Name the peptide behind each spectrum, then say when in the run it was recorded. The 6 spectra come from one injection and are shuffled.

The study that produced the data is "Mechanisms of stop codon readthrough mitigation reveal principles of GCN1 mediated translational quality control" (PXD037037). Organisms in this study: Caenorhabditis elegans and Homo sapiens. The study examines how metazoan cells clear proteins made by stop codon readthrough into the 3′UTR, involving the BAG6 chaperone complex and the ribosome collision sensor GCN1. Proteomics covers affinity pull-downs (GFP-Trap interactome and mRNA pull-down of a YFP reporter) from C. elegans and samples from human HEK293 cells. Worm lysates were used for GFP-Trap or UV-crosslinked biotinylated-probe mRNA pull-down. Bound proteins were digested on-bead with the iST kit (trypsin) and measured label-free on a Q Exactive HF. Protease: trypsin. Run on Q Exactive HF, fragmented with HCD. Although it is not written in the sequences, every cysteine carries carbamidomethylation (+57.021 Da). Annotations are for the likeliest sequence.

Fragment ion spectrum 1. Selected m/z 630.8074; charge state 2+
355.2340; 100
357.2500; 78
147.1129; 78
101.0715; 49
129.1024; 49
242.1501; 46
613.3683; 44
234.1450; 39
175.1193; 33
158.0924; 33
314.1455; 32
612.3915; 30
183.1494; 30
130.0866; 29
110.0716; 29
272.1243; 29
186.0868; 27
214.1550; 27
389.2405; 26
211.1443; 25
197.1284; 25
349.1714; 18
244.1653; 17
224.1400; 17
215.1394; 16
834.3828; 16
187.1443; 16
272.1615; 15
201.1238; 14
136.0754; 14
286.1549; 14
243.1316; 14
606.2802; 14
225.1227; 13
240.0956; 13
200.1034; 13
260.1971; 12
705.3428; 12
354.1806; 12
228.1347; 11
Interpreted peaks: 147.11 -> y1; 234.15 -> y2; 349.17 -> y3; 705.34 -> y6; 834.38 -> y7; 186.09 -> b2; 314.15 -> b3; 129.10 -> y1-H2O; 130.09 -> y1-NH3; 158.09 -> a2; 101.07 -> Q immonium
Call: NAQIEVEQN(+0.98)SK (0.99)
Recorded at 32.2 min

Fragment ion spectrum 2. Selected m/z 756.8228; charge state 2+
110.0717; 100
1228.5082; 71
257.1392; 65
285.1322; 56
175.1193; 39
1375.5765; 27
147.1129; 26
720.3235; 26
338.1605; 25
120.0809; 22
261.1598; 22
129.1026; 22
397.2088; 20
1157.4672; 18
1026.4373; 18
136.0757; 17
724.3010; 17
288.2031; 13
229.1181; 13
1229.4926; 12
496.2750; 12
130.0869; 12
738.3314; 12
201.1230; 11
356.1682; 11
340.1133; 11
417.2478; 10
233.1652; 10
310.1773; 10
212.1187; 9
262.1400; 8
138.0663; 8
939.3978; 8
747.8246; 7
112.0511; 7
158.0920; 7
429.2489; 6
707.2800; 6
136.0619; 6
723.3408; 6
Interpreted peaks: 175.12 -> y1; 724.30 -> y5; 939.40 -> y7; 1026.44 -> y8; 1157.47 -> y9; 1228.51 -> y10; 1375.58 -> y11; 285.13 -> b2; 356.17 -> b3; 158.09 -> y1-NH3; 707.28 -> y5-NH3; 338.16 -> b3-H2O; 257.14 -> a2; 747.82 -> precursor-H2O^2; 110.07 -> H immonium; 120.08 -> F immonium; 136.08 -> Y immonium
Call: HFAMSTNPCYQ(+0.98)R (0.95)
Recorded at 58.3 min

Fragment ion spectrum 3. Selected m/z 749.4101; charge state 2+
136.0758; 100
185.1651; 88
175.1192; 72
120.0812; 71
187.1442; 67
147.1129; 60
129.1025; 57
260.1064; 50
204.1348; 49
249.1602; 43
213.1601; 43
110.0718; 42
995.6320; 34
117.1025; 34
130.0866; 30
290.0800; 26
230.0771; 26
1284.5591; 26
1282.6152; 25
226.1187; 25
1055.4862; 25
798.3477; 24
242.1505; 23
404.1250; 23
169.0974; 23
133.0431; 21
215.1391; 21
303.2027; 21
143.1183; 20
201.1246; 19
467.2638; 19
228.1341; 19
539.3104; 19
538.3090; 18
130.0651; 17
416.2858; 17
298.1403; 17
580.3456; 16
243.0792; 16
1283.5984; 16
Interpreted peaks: 147.11 -> y1; 204.13 -> y2; 303.20 -> y3; 416.29 -> y4; 995.63 -> y9; 260.11 -> b2; 129.10 -> y1-H2O; 130.09 -> y1-NH3; 133.04 -> C(cam) immonium
Call: VCENPQIQILVGK (0.99)
Recorded at 107.2 min

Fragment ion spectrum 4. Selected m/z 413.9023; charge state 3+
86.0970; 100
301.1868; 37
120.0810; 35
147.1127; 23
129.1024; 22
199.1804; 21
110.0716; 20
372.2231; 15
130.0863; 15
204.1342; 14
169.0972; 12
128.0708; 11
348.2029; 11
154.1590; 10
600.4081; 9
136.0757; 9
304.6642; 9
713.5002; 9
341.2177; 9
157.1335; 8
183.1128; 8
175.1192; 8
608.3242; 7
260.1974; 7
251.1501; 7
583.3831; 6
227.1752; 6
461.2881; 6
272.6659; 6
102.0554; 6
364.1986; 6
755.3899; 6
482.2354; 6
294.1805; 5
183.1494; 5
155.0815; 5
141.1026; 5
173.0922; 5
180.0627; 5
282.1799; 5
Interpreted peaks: 147.11 -> y1; 204.13 -> y2; 301.19 -> y3; 372.22 -> y4; 348.20 -> b3; 461.29 -> b4; 608.32 -> b5; 304.66 -> b5^2; 755.39 -> b6; 129.10 -> y1-H2O; 130.09 -> y1-NH3; 183.15 -> a2; 141.10 -> internal-AP-CO; 155.08 -> internal-PG; 169.10 -> internal-AP; 251.15 -> internal-LH; 282.18 -> internal-IAP; 86.10 -> L/I immonium; 110.07 -> H immonium; 120.08 -> F immonium
Call: PLHLM(+15.99)FIAPGK (0.98)
Recorded at 100.7 min

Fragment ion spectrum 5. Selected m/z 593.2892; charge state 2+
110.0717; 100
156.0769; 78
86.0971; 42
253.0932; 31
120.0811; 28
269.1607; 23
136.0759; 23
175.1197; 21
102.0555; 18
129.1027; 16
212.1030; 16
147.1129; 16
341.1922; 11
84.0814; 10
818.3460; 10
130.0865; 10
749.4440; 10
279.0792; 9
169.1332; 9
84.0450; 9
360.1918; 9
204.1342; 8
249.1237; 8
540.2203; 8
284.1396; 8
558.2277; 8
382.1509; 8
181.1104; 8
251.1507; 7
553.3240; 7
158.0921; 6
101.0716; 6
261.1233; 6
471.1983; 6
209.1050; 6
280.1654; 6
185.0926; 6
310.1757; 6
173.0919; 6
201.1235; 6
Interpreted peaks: 156.08 -> y1; 269.16 -> y2; 253.09 -> b2; 471.20 -> b4; 558.23 -> b5; 818.35 -> b7; 251.15 -> y2-H2O; 382.15 -> b3-H2O; 540.22 -> b5-H2O; 185.09 -> internal-SP; 261.12 -> internal-PY; 360.19 -> internal-PYV; 86.10 -> L/I immonium; 110.07 -> H immonium; 120.08 -> F immonium; 136.08 -> Y immonium
Call: HDFASPYVLH (0.99)
Recorded at 77.9 min

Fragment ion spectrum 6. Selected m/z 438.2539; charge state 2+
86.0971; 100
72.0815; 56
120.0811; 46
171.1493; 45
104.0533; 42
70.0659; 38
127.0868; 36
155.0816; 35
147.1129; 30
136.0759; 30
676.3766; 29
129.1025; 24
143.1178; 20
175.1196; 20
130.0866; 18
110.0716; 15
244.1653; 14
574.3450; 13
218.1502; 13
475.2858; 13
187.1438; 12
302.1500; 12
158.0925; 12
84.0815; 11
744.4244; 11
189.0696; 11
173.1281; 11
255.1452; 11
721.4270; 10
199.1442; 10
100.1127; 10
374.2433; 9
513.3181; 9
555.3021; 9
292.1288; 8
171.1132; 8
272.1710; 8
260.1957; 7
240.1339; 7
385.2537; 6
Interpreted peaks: 147.11 -> y1; 218.15 -> y2; 475.29 -> y5; 721.43 -> y7; 155.08 -> b2; 302.15 -> b3; 129.10 -> y1-H2O; 130.09 -> y1-NH3; 127.09 -> a2; 70.07 -> P immonium; 72.08 -> V immonium; 84.08 -> K-NH3 immonium; 86.10 -> L/I immonium; 120.08 -> F immonium
Call: GPFVGSLAK (0.99)
Recorded at 67.1 min